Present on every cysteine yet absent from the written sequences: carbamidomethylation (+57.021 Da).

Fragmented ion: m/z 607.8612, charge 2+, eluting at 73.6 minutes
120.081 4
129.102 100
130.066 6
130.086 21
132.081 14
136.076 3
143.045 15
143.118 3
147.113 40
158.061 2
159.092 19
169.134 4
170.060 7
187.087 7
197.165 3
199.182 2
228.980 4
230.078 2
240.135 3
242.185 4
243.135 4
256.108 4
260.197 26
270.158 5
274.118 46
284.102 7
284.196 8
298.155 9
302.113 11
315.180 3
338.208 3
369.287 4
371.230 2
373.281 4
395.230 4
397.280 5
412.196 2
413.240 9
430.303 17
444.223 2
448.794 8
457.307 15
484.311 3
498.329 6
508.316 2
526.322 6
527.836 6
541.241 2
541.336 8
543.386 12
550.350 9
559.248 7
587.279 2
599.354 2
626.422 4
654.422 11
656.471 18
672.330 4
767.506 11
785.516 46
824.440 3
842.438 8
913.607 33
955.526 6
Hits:
- DWKELLGILK [near certain]
Monoisotopic mass: 1213.7071 Da
Bonds covered: 9 of 9
Order not fixed by the main ion series: none
Ions assigned: 147.113 [y1] | 260.197 [y2] | 373.281 [y3] | 430.303 [y4] | 543.386 [y5] | 656.471 [y6] | 785.516 [y7] | 913.607 [y8] | 457.307 [y8 2+] | 550.350 [y9 2+] | 302.113 [b2] | 559.248 [b4] | 672.330 [b5] | 842.438 [b7] | 955.526 [b8] | 129.102 [y1-H2O] | 130.086 [y1-NH3] | 242.185 [y2-H2O] | 767.506 [y7-H2O] | 448.794 [y8-NH3 2+] | 541.336 [y9-H2O 2+] | 284.102 [b2-H2O] | 412.196 [b3-H2O] | 541.241 [b4-H2O] | 274.118 [a2] | 599.354 [parent-NH3 2+] | 243.135 [int. EL] | 284.196 [int. LLG] | 315.180 [int. WK] | 371.230 [int. KEL] | 397.280 [int. LLGI] | 413.240 [int. ELLG] | 444.223 [int. WKE] | 484.311 [int. KELL] | 159.092 [immonium W]

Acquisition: Proteins were subjected to digestion with trypsin. MS2 spectra: HCD, acquired on Orbitrap Exploris 480.